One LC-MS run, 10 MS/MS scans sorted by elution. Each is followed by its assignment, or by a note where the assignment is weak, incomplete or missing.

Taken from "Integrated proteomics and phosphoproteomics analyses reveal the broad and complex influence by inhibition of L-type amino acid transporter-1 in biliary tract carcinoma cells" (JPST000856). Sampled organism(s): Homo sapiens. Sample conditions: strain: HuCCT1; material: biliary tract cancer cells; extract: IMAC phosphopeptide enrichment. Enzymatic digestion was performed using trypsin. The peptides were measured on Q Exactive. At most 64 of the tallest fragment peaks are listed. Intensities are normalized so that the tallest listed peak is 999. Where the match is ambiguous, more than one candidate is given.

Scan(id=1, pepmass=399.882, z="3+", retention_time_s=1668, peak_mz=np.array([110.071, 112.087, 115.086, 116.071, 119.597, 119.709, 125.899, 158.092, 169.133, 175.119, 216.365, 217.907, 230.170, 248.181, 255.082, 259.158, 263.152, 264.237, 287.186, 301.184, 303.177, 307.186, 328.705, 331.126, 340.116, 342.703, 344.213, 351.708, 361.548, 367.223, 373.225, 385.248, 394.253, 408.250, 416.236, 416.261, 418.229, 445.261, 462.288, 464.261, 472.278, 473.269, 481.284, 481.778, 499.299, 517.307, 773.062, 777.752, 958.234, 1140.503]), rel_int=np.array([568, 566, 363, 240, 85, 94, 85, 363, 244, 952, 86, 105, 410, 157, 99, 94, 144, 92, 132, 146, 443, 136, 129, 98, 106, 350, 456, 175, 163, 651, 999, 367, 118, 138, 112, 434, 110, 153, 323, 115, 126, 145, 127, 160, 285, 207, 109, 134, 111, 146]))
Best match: [TMT6plex]-NTRT[Phospho]IQR, 98%
Calculated mass: 1196.6230 Da
Intensity explained: 43%
Order not shown by the fragments: none
Fragment matches: 175.119: y(1)+, 303.177: y(2)+, 416.261: y(3)+, 344.213: b(1)+, 445.261: b(2)+, 301.184: b(3)++, 158.092: y(1)-NH3+, 499.299: y(4)-H3PO4+, 342.703: b(4)-H3PO4++, 367.223: precursor-H3PO4+++, 112.087: immonium R-NH3, 230.170: intact tag

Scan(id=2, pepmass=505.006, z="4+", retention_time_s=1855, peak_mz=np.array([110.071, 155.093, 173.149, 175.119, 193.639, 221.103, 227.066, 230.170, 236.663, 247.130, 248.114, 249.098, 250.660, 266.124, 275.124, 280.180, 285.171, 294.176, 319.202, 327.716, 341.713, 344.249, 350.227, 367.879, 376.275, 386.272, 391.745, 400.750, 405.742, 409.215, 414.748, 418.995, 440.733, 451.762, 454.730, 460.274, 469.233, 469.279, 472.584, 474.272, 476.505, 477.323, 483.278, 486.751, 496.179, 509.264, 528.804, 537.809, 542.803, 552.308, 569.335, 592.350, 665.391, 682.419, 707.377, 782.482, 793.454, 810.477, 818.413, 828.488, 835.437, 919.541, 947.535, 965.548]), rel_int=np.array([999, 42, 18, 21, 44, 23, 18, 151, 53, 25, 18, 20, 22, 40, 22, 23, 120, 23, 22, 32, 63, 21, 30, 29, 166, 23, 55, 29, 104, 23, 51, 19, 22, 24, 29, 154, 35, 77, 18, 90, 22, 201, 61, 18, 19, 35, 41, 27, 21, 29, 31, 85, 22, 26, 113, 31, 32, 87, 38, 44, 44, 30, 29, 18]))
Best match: [TMT6plex]-RNS[Phospho]LQHHQDDTK[TMT6plex], 99%
Calculated mass: 2015.9944 Da
Intensity explained: 67%
Order not shown by the fragments: S3-Q5
Fragment matches: 376.275: y(1)+, 477.323: y(2)+, 592.350: y(3)+, 707.377: y(4)+, 835.437: y(5)+, 486.751: y(6)++, 386.272: b(1)+, 193.639: b(1)++, 250.660: b(2)++, 454.730: b(5)++, 818.413: y(5)-NH3+, 409.215: y(5)-H2O++, 569.335: b(3)-H3PO4+, 285.171: b(3)-H3PO4++, 682.419: b(4)-H3PO4+, 341.713: b(4)-H3PO4++, 810.477: b(5)-H3PO4+, 405.742: b(5)-H3PO4++, 947.535: b(6)-H3PO4+, 474.272: b(6)-H3PO4++, 542.803: b(7)-H3PO4++, 247.130: int HH-CO, 266.124: int QH, 275.124: int HH, 496.179: int HQDD, 110.071: immonium H, 230.170: intact tag

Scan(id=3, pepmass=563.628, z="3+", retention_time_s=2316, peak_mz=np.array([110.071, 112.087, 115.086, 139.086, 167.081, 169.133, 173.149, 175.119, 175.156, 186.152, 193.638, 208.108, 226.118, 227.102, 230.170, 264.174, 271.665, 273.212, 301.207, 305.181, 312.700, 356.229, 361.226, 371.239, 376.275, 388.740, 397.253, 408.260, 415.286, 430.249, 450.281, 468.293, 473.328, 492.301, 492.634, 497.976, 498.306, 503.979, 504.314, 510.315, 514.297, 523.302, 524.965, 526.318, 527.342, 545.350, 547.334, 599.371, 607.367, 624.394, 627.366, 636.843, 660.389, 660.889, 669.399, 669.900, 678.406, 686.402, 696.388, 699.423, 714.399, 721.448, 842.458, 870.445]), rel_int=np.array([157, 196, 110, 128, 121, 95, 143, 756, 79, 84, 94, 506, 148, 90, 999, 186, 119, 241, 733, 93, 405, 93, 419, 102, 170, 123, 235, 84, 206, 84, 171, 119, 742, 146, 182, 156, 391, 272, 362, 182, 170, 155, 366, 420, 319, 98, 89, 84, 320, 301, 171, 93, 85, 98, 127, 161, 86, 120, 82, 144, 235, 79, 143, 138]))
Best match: [TMT6plex]-APQTSSS[Phospho]PPPVRR, 85% or [TMT6plex]-APQTSS[Phospho]SPPPVRR, 10%
Calculated mass: 1687.8610 Da
Intensity explained: 48%
Order not shown by the fragments: P2-Q3, S6-S7, P10-R12
Fragment matches (first sequence): 175.119: y(1)+, 527.342: y(4)+, 264.174: y(4)++, 624.394: y(5)+, 312.700: y(5)++, 721.448: y(6)+, 361.226: y(6)++, 301.207: b(1)+, 526.318: b(3)+, 627.366: b(4)+, 714.399: b(5)+, 510.315: y(4)-NH3+, 607.367: y(5)-NH3+, 696.388: b(5)-H2O+, 870.445: b(7)-H3PO4+, 273.212: a(1)+, 599.371: a(4)+, 686.402: a(5)+, 450.281: int PPVR, 547.334: int PPPVR, 112.087: immonium R-NH3, 230.170: intact tag

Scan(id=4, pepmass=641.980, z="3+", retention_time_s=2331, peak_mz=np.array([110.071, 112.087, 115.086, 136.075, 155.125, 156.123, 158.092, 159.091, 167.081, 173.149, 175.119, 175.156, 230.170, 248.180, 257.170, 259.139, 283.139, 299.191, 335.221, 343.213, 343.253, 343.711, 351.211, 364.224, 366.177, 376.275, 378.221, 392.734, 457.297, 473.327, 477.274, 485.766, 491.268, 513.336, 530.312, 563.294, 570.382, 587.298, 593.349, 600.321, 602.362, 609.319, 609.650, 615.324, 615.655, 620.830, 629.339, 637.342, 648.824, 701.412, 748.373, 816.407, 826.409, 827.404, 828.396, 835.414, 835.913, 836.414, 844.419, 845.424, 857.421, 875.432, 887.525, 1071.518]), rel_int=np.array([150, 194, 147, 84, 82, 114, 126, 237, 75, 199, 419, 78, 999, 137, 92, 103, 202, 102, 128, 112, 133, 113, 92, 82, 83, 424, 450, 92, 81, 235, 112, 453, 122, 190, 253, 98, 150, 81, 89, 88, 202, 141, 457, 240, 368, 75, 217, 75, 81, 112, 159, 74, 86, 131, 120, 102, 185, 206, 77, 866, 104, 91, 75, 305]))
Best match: [TMT6plex]-LNS[Phospho]SENGEDRHK[TMT6plex], 60% or [TMT6plex]-LNSS[Phospho]ENGEDRHK[TMT6plex], 40%
Fragment matches (first sequence): 376.275: y(1)+, 513.336: y(2)+, 257.170: y(2)++, 335.221: y(3)++, 392.734: y(4)++, 485.766: y(6)++, 343.253: b(1)+, 457.297: b(2)+, 609.319: precursor-H3PO4+++, 110.071: immonium H, 112.087: immonium R-NH3, 230.170: intact tag

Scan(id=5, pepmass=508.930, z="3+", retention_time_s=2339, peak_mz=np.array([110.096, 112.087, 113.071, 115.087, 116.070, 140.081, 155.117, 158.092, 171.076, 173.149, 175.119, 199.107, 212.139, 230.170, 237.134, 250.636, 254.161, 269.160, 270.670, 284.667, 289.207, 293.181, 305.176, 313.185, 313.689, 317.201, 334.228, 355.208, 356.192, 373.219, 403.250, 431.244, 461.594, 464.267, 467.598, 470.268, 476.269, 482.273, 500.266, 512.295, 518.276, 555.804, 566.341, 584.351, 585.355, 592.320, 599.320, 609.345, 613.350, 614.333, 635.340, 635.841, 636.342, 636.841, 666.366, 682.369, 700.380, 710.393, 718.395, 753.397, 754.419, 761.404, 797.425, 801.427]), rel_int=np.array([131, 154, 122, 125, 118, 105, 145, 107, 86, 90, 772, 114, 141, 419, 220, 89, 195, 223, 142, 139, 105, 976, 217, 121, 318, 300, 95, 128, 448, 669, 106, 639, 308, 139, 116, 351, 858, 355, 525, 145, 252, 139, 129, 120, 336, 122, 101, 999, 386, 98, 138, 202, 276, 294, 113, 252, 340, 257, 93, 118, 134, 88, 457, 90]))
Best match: [TMT6plex]-SNS[Phospho]LSTPRPTR, 85% or [TMT6plex]-SNSLST[Phospho]PRPTR, 10%
Calculated mass: 1523.7660 Da
Intensity explained: 56%
Order not shown by the fragments: L4-T6, P7-R8, P9-T10
Fragment matches (first sequence): 175.119: y(1)+, 373.219: y(3)+, 313.689: y(5)++, 464.267: y(8)++, 317.201: b(1)+, 431.244: b(2)+, 158.092: y(1)-NH3+, 355.208: y(3)-H2O+, 356.192: y(3)-NH3+, 512.295: y(4)-NH3+, 609.345: y(5)-NH3+, 305.176: y(5)-NH3++, 710.393: y(6)-NH3+, 797.425: y(7)-NH3+, 555.804: y(10)-H3PO4++, 500.266: b(3)-H3PO4+, 613.350: b(4)-H3PO4+, 700.380: b(5)-H3PO4+, 801.427: b(6)-H3PO4+, 289.207: a(1)+, 403.250: a(2)+, 476.269: precursor-H3PO4+++, 199.107: int TP, 254.161: int PR, 112.087: immonium R-NH3, 230.170: intact tag

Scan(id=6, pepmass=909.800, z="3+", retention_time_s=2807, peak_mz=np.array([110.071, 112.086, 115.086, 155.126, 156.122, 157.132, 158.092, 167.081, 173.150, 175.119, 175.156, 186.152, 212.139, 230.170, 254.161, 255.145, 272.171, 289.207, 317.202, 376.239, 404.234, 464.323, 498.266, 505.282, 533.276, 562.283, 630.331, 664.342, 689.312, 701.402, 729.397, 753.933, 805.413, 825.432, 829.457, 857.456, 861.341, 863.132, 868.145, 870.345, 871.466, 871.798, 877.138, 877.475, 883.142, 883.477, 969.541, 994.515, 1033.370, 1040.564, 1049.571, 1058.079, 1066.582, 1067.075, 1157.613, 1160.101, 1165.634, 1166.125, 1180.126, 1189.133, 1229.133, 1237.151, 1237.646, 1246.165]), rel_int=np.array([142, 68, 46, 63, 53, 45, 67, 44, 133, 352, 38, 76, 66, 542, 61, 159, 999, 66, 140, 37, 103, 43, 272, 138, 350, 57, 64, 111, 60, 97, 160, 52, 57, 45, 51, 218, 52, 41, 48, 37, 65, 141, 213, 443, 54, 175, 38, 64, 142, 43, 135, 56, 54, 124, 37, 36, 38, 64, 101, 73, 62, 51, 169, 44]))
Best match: [TMT6plex]-SSEPVQHEESIRK[TMT6plex]PS[Phospho]PEPR, 95%
Calculated mass: 2726.3795 Da
Intensity explained: 68%
Order not shown by the fragments: E9-S15, P16-E17
Fragment matches: 175.119: y(1)+, 272.171: y(2)+, 498.266: y(4)+, 317.202: b(1)+, 404.234: b(2)+, 533.276: b(3)+, 630.331: b(4)+, 729.397: b(5)+, 857.456: b(6)+, 994.515: b(7)+, 562.283: b(8)++, 158.092: y(1)-NH3+, 254.161: y(2)-H2O+, 255.145: y(2)-NH3+, 664.342: y(6)-H3PO4+, 753.933: y(11)-H3PO4++, 1066.582: b(15)-H3PO4++, 289.207: a(1)+, 376.239: a(2)+, 505.282: a(3)+, 701.402: a(5)+, 829.457: a(6)+, 877.138: precursor-H3PO4+++, 110.071: immonium H, 112.086: immonium R-NH3, 230.170: intact tag, 877.475: precursor-H3PO4+++ iso1, 1067.075: b(15)-H3PO4++ iso1

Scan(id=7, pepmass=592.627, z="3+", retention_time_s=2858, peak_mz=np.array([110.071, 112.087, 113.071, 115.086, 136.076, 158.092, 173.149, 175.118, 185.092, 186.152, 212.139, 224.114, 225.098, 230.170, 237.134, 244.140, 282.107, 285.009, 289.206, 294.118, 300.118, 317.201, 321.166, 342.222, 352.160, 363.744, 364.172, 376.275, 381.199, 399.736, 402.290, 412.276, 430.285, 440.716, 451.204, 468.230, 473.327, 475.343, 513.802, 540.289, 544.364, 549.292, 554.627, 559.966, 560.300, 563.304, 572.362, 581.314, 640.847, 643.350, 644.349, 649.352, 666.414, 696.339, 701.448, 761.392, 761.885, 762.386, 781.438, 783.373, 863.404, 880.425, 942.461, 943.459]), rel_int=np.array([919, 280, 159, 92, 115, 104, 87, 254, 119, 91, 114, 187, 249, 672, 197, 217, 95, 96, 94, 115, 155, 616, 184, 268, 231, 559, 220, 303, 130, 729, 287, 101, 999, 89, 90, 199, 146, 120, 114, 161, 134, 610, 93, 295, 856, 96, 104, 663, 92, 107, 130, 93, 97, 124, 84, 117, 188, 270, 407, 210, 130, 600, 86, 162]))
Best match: [TMT6plex]-SIPRDPSDLSHS[Phospho]R, 99%
Calculated mass: 1774.8566 Da
Intensity explained: 63%
Order not shown by the fragments: P3-R4, P6-D8, L9-S10, H11-S12
Fragment matches: 175.118: y(1)+, 317.201: b(1)+, 430.285: b(2)+, 342.222: b(4)++, 399.736: b(5)++, 549.292: b(8)++, 649.352: b(10)++, 158.092: y(1)-NH3+, 244.140: y(2)-H3PO4+, 381.199: y(3)-H3PO4+, 468.230: y(4)-H3PO4+, 581.314: y(5)-H3PO4+, 696.339: y(6)-H3PO4+, 783.373: y(7)-H3PO4+, 880.425: y(8)-H3PO4+, 440.716: y(8)-H3PO4++, 412.276: b(2)-H2O+, 666.414: b(4)-NH3+, 781.438: b(5)-NH3+, 540.289: b(8)-H2O++, 289.206: a(1)+, 402.290: a(2)+, 559.966: precursor-H3PO4+++, 185.092: int PS, 225.098: int SH, 282.107: int DPS-H2O, 300.118: int DPS, 110.071: immonium H, 112.087: immonium R-NH3, 230.170: intact tag

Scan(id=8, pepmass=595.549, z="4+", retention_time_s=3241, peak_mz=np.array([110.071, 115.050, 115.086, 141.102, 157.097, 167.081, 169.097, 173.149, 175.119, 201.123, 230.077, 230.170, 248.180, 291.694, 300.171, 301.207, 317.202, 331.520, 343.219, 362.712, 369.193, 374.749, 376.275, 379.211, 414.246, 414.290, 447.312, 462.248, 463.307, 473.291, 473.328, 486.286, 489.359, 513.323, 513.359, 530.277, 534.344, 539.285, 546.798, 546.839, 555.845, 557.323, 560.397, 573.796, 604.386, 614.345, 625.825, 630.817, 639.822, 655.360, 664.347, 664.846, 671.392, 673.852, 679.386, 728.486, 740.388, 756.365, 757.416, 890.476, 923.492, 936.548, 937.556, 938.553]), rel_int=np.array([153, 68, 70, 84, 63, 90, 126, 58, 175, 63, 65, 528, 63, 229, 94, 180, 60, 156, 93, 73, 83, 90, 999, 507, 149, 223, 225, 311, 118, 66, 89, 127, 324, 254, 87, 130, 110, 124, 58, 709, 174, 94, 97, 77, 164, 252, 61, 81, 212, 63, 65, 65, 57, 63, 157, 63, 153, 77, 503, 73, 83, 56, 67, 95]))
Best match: [TMT6plex]-RQQDPS[Phospho]PGSNLGGGDDLK[TMT6plex], 90%
Calculated mass: 2378.1633 Da
Intensity explained: 40%
Order not shown by the fragments: R1-D4, P5-L11, G12-D15
Fragment matches: 376.275: y(1)+, 489.359: y(2)+, 604.386: y(3)+, 890.476: y(7)+, 757.416: b(4)+, 379.211: b(4)++, 740.388: b(4)-NH3+, 923.492: b(6)-H3PO4+, 462.248: b(6)-H3PO4++, 539.285: b(8)-H3PO4++, 639.822: b(10)-H3PO4++, 230.077: int GGD, 230.170: intact tag

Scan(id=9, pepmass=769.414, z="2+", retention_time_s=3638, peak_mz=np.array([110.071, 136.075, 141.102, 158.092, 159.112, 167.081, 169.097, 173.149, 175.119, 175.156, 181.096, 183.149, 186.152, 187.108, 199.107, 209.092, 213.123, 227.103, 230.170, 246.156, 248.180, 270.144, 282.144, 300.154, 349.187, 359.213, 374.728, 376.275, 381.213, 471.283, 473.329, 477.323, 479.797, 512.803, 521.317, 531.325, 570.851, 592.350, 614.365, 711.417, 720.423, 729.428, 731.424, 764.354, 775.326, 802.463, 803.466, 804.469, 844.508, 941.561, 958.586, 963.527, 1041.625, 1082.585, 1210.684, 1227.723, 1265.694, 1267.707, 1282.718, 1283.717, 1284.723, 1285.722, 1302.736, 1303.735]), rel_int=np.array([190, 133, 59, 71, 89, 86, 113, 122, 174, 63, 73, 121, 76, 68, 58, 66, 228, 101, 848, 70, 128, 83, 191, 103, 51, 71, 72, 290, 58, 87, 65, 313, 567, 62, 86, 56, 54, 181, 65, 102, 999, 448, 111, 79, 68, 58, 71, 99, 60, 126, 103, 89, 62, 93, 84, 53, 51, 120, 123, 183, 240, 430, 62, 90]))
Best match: [Acetyl]-AVSVT[Phospho]PIRDTK[TMT6plex], 99%
Calculated mass: 1536.8116 Da
Intensity explained: 53%
Order not shown by the fragments: A1-V2, V4-T5, P6-R8
Fragment matches: 376.275: y(1)+, 477.323: y(2)+, 592.350: y(3)+, 958.586: y(6)+, 479.797: y(6)++, 213.123: b(2)+, 300.154: b(3)+, 731.424: y(4)-NH3+, 844.508: y(5)-NH3+, 941.561: y(6)-NH3+, 471.283: y(6)-NH3++, 1041.625: y(7)-H3PO4+, 521.317: y(7)-H3PO4++, 570.851: y(8)-H3PO4++, 1227.723: y(9)-H3PO4+, 614.365: y(9)-H3PO4++, 282.144: b(3)-H2O+, 381.213: b(4)-H2O+, 963.527: b(9)-H3PO4+, 720.423: precursor-H3PO4++, 159.112: int VS-CO, 169.097: int VS-H2O, 187.108: int VS, 230.170: intact tag

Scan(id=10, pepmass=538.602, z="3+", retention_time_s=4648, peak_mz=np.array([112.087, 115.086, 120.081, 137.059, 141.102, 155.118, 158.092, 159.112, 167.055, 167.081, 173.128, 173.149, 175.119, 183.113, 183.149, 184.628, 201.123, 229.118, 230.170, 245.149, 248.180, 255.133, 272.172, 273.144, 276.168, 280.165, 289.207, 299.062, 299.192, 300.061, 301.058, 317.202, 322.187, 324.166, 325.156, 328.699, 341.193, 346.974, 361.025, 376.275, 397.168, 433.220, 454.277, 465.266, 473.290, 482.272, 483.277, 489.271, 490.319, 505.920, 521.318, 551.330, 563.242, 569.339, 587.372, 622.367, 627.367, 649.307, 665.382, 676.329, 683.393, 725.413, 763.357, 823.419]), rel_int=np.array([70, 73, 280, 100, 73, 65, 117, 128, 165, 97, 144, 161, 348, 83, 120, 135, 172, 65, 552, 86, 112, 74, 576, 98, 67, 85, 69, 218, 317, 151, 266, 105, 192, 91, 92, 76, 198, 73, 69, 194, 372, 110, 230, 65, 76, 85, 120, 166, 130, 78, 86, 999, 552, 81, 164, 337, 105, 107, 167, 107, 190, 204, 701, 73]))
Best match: [TMT6plex]-S[Phospho]PSLSLAPLS[Phospho]PR, 95%
Calculated mass: 1612.7830 Da
Intensity explained: 54%
Order not shown by the fragments: P2-A7, P8-S10
Fragment matches: 175.119: y(1)+, 272.172: y(2)+, 649.307: y(5)+, 325.156: y(5)++, 397.168: b(1)+, 158.092: y(1)-NH3+, 341.193: y(3)-H3PO4+, 454.277: y(4)-H3PO4+, 551.330: y(5)-H3PO4+, 276.168: y(5)-H3PO4++, 622.367: y(6)-H3PO4+, 483.277: b(3)-H3PO4+, 563.242: b(3)-H2O+, 676.329: b(4)-H2O+, 683.393: b(5)-H3PO4+, 763.357: b(5)-H2O+, 173.128: int SL-CO, 183.113: int SL-H2O, 201.123: int SL, 112.087: immonium R-NH3, 230.170: intact tag